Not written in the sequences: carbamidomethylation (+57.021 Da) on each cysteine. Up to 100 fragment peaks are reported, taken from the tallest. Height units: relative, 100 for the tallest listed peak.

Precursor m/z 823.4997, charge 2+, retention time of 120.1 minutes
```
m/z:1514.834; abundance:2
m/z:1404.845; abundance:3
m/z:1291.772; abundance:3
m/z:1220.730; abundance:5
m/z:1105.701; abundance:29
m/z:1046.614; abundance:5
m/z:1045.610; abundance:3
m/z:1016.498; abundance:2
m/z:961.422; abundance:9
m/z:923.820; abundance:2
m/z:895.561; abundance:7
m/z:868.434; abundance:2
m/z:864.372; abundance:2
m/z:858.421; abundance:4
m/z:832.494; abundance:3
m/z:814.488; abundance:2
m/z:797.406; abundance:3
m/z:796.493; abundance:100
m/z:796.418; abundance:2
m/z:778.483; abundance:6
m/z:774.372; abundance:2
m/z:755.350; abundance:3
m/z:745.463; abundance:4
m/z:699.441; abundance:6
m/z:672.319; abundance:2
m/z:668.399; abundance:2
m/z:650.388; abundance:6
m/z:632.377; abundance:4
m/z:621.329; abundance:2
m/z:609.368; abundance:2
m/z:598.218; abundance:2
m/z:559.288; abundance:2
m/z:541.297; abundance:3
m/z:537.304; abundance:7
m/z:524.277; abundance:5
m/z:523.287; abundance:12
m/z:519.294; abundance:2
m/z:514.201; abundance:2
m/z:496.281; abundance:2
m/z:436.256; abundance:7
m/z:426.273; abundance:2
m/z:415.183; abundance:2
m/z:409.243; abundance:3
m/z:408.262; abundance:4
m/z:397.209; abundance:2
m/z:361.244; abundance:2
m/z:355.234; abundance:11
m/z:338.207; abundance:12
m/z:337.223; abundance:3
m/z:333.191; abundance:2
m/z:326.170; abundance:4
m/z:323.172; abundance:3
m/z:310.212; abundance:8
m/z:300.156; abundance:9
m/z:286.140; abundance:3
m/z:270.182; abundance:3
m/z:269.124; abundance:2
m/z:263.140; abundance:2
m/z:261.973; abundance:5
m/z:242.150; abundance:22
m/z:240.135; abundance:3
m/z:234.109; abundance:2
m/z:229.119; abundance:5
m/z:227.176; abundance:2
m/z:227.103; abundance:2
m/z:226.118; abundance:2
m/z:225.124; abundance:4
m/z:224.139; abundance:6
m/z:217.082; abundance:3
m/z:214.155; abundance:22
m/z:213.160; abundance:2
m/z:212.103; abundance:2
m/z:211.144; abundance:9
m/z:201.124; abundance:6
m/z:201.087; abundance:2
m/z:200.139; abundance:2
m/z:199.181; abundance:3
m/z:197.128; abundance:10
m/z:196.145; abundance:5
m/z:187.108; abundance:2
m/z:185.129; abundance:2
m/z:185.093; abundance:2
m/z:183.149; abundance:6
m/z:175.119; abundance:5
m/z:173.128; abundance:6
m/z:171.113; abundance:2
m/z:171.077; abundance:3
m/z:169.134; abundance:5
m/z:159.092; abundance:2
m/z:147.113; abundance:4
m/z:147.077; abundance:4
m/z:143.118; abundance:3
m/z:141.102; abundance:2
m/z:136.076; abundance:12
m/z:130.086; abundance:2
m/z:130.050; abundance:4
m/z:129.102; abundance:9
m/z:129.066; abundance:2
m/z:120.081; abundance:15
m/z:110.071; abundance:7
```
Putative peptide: QLLADPLVPPQLTIK 0.99
Share of listed intensity explained: 68%
Source protein: NADH-ubiquinone oxidoreductase 75 kDa subunit, mitochondrial (NDUFS1, P15690)
Residues: 678-692
Protein's organism: Bos taurus
Precursor neutral mass: 1644.985 Da
Termini: one end was not made by the enzyme
Order not shown by the fragments: Q1-L2, P6-L7, P10-L12, T13-I14
Fragment assignments:
129.102	y1-H2O
130.086	y1-NH3
147.113	y1
169.134	int VP-CO
183.149	int PL-CO
185.129	int LA
197.128	int VP
199.181	int LL-CO
211.144	int PL
213.160	int LV
214.155	a2
224.139	b2-H2O
225.124	b2-NH3
226.118	int PQ
227.176	int LL
242.150	b2
300.156	int LAD
310.212	int PLV
323.172	int PPQ
326.170	int DPL
337.223	b3-H2O
338.207	b3-NH3
355.234	b3
361.244	y3
397.209	int LADP
408.262	b4-H2O
409.243	b4-NH3
426.273	b4
436.256	int PPQL
523.287	b5-H2O
524.277	b5-NH3
537.304	int PPQLT
541.297	b5
621.329	b6-NH3
632.377	int PLVPPQ
650.388	int PPQLTI
699.441	y6
778.483	y7-H2O
796.493	y7
814.488	p-H2O^2
832.494	b8-H2O
895.561	y8
1105.701	y10
1220.730	y11
1291.772	y12
1404.845	y13

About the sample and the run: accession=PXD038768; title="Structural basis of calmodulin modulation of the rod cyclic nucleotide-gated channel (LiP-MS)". The sample derives from Bos taurus. Sample details: material: rod outer segment membranes. Proteins were proteolysed with trypsin. Precursors were fragmented using HCD; instrument: Orbitrap Exploris 480.